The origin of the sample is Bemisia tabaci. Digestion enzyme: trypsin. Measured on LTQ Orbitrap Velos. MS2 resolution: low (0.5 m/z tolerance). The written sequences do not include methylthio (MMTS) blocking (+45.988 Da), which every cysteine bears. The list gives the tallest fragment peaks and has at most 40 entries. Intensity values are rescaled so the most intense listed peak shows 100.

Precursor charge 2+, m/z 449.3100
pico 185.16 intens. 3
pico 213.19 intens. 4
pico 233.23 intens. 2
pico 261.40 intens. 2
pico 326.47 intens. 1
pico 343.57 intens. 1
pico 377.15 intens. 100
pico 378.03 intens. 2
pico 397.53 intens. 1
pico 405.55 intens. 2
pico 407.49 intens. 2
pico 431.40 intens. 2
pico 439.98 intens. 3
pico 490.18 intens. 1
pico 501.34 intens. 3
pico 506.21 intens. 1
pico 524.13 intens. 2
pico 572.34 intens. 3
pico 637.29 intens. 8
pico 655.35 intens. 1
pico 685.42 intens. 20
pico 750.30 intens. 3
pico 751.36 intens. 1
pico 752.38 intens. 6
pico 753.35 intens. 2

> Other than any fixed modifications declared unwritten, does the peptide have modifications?
No.

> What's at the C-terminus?
K (lysine).

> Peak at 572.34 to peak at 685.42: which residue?
For a gap of 113.08, the match is leucine or isoleucine (L/I), with residue mass 113.08.

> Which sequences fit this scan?
LVIAGLLAK, 99%

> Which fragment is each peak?
685.42 -> y(7); 213.19 -> b(2); 185.16 -> a(2); 572.34 -> y(6); 501.34 -> y(5)

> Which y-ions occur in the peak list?
y5, y6 and y7.